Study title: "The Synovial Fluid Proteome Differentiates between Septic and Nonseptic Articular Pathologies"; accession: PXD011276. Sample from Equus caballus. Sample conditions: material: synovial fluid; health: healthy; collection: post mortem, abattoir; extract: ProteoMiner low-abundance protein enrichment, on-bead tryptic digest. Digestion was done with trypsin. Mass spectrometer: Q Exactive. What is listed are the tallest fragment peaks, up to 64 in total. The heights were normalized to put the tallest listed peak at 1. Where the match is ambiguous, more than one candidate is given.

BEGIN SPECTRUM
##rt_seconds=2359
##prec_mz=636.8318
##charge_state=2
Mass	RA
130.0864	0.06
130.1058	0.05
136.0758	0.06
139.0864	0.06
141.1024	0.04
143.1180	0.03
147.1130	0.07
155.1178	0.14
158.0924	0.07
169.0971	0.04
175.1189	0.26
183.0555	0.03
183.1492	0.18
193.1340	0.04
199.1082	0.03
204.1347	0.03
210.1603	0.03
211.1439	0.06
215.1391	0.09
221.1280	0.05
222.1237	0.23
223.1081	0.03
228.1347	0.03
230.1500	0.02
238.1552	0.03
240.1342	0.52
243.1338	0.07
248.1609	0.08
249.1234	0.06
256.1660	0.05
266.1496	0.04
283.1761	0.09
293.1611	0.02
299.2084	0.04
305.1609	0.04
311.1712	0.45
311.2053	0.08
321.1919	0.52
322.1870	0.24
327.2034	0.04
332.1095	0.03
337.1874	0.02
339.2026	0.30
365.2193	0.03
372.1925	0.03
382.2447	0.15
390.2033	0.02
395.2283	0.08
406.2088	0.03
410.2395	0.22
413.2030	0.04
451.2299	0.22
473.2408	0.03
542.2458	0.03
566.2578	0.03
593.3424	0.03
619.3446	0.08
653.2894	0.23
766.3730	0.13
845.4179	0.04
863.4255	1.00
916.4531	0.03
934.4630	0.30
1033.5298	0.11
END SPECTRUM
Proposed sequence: (pyro)-QKVAPLSDEFR (prob. 99%)
Elemental formula: C57H89N15O18
Precursor error: -1.5 ppm
Matched intensity: 71%
Cleavages seen: 9 of 10
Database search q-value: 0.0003
From protein: Apolipoprotein A-I (APOA1, A0A3Q2KK07)
Organism: Equus caballus
Order not fixed by the main ion series: Q1-K2
Annotated peaks: 863.4255 (y7), 321.1919 (b3-H2O), 240.1342 (b2), 934.4630 (y8), 339.2026 (b3), 175.1189 (y1), 322.1870 (y2), 222.1237 (b2-H2O), 653.2894 (y5), 451.2299 (y3), 410.2395 (b4), 183.1492 (int(PL-CO)), 382.2447 (a4), 766.3730 (y6), 1033.5298 (y9), 311.2053 (a3), 158.0924 (y1-NH3), 211.1439 (int(PL)), 305.1609 (y2-NH3), 169.0971 (int(AP)), 413.2030 (int(PLSD)), 845.4179 (y7-H2O), 299.2084 (int(KVA)), 141.1024 (int(AP-CO)), 566.2578 (y4), 332.1095 (int(SDE)), 916.4531 (y8-H2O), 223.1081 (b2-NH3), 542.2458 (int(PLSDE))